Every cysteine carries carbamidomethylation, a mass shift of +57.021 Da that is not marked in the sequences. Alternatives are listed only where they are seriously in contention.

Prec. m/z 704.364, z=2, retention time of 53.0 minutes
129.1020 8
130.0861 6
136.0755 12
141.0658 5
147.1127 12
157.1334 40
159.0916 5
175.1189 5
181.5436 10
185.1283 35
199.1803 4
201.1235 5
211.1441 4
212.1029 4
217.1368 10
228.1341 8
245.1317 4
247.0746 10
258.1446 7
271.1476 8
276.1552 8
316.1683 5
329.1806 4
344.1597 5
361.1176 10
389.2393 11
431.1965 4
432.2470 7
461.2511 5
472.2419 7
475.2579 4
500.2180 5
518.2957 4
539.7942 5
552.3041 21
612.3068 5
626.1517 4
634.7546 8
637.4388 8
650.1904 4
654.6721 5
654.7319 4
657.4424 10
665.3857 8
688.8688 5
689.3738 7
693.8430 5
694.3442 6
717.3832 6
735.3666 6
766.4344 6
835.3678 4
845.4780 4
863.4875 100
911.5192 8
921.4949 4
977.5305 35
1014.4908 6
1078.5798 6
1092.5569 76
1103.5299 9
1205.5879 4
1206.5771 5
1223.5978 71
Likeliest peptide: ALMDNPTLYLEK - secure, 99%
Modified residues: none
Theoretical neutral mass: 1406.7116 Da
Intensity explained: 73%
Source protein: Transcription initiation factor TFIID subunit 6 (TAF6, P49848)
Protein positions: 288-299
Protein's organism: Homo sapiens
Precursor neutral mass: 1406.713 Da
Peak assignments: y1-H2O 129.1020, y1-NH3 130.0861, imm. Y 136.0755, y1 147.1127, a2 157.1334, b2 185.1283, internal NP 212.1029, internal LM-CO 217.1368, internal LM 245.1317, internal MD 247.0746, y2-H2O 258.1446, y2 276.1552, b3 316.1683, internal MDN 361.1176, y3 389.2393, b4 431.1965, y7++ 432.2470, internal PTLY 475.2579, y4 552.3041, y10++ 612.3068, y5 665.3857, internal PTLYLE 717.3832, y6 766.4344, y7-H2O 845.4780, y7 863.4875, y8 977.5305, y9 1092.5569, y10-H2O 1205.5879, y10-NH3 1206.5771, y10 1223.5978

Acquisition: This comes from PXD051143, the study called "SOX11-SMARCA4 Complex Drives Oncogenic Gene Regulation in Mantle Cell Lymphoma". Sampled organism(s): Homo sapiens. The sample: strain: JVM2; material: nuclear protein extract; genotype: BioID2 only (control); treatment: doxycycline 0.1 ug/mL and biotin 50 uM; time: 24 h; extract: streptavidin pull-down of biotinylated proteins. Digest: trypsin. Spectra from Orbitrap Fusion Lumos, fragmentation method HCD.